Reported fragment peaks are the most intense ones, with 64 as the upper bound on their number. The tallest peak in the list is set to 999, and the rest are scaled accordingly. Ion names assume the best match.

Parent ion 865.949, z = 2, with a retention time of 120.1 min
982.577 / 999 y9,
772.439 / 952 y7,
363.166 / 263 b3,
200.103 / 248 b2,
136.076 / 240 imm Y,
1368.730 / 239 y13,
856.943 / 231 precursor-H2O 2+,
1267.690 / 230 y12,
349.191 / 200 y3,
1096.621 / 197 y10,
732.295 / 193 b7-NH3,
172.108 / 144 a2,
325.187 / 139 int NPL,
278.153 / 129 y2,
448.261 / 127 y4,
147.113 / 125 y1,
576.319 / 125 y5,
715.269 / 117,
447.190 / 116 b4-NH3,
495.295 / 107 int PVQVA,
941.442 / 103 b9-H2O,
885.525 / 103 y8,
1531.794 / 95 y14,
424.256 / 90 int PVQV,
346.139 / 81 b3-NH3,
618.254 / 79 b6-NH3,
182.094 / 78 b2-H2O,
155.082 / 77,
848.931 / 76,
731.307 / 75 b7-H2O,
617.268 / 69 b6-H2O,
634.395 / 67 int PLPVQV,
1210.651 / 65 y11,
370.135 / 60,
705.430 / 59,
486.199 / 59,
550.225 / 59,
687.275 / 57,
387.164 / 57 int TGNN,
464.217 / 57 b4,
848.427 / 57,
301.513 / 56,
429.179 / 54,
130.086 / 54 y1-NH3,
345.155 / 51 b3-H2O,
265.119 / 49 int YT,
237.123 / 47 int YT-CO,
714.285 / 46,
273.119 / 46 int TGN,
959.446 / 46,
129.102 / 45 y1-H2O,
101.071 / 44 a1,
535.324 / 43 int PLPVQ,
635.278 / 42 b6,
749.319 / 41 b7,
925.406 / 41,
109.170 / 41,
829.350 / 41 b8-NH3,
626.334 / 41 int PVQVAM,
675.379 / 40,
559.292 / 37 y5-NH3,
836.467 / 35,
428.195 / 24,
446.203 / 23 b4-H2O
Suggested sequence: QAYTGNNPLPVQVAMK (99%)
PTMs: none
Molecular formula: C76H123N21O23S
Calculated monoisotopic mass: 1729.8821 Da
Explained intensity: 87%
Species: Gallus gallus
Observed mass: 1729.883 Da
Order not fixed by the main ion series: Q1-A2, P10-V11

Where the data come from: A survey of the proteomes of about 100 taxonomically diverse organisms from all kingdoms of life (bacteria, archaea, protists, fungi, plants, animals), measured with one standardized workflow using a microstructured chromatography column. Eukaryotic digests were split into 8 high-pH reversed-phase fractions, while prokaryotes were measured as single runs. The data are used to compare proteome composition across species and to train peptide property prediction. Experimental condition: organism: Gallus gallus; fraction: high-pH fraction 7. Enzyme used for proteolysis: trypsin. Spectra from Q Exactive, fragmentation method HCD.